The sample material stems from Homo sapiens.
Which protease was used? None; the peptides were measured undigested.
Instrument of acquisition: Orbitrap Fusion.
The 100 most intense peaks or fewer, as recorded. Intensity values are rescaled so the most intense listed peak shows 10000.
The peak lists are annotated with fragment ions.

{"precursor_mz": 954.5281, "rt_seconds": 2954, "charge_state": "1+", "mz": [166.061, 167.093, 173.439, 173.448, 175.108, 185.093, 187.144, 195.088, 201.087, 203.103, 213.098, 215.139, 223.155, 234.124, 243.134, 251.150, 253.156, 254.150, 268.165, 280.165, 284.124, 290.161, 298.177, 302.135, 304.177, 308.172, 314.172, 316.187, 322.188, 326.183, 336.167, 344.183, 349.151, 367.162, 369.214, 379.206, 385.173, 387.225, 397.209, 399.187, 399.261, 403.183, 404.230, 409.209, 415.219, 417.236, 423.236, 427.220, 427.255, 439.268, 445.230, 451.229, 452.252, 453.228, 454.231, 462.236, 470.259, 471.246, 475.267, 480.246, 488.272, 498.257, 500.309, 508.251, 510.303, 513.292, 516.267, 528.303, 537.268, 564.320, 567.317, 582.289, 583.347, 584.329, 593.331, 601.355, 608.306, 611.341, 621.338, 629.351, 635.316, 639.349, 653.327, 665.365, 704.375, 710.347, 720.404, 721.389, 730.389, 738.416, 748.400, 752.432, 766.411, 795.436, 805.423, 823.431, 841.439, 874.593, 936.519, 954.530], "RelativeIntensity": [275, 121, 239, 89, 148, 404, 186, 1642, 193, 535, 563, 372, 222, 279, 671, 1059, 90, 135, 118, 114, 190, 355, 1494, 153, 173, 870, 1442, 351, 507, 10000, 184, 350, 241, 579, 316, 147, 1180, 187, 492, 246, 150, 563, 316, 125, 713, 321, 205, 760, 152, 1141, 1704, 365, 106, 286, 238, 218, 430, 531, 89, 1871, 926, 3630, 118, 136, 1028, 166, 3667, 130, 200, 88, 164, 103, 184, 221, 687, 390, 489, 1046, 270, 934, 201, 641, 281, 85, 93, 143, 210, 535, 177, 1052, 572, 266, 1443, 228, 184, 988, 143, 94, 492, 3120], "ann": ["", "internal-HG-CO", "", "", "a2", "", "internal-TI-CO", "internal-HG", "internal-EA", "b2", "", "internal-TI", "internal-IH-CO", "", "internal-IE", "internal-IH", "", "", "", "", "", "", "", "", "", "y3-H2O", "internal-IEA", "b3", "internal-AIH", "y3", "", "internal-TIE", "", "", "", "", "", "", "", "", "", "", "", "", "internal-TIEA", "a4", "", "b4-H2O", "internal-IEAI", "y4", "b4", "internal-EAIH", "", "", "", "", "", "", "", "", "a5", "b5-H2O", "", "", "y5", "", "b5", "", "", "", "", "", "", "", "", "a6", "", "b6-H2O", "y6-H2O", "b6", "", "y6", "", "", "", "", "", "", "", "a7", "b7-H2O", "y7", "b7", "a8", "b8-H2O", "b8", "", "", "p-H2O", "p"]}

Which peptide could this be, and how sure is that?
{"TTIEAIHGL": "99%"}

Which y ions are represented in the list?
y3, y4, y5, y6 and y7.

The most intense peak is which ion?
That peak, m/z 326.183, is y3: the last 3 residues (HGL), charge 1+.

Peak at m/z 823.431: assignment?
Ion b8 is the peak at m/z 823.431: the first 8 residues (TTIEAIHG), charge 1+.